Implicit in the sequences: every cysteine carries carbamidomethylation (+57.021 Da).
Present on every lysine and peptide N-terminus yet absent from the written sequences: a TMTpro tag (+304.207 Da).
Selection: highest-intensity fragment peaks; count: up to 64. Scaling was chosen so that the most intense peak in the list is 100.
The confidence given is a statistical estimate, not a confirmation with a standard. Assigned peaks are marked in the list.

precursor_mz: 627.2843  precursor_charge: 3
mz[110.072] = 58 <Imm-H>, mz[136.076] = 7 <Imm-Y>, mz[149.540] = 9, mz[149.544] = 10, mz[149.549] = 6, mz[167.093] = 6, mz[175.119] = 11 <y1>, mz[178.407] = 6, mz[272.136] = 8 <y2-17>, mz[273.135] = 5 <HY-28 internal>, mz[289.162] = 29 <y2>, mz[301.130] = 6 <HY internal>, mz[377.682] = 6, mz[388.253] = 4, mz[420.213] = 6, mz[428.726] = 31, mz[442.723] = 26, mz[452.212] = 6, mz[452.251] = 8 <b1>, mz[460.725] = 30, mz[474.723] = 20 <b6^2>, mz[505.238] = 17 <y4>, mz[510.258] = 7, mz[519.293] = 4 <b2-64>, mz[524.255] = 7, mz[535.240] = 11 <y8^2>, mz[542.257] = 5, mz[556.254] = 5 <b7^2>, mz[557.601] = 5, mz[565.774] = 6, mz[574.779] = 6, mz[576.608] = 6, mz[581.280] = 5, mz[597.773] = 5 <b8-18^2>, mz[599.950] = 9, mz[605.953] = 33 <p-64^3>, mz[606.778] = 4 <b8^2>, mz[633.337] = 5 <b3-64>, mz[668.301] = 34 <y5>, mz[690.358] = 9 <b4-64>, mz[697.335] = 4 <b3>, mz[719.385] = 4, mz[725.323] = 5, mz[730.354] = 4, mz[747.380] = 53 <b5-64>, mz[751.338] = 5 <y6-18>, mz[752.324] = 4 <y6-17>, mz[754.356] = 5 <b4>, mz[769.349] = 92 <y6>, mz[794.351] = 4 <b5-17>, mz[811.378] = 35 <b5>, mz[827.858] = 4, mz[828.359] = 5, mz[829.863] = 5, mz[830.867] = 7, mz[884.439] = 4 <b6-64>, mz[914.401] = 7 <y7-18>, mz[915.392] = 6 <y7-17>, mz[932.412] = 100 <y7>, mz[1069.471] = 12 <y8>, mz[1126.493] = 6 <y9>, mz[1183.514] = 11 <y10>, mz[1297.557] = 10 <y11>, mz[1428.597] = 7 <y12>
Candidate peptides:
#1 M(+15.99)MNGGHYTYSENR (0.98)
Modifications: oxidation on M1; Molecular formula: C72[13C]7H119N21[15N]2O26S2; Calculated monoisotopic mass: 1878.8314 Da; Neutral mass: 1878.831 Da; Residues the ladder does not order: S10-E11

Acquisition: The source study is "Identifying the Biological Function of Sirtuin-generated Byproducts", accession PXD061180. Species sampled: Homo sapiens. Experimental condition: strain: HCT116; material: cell lysate; extract: soluble fraction after 48-58 °C heat gradient; multiplexed treatments: water control, O-acetyl-ADP-ribose, ADP-ribose, nicotinamide, NAD, AMP (1 mM each). The proteins had been digested by trypsin. Instrument = Orbitrap Fusion Lumos; fragmentation = HCD.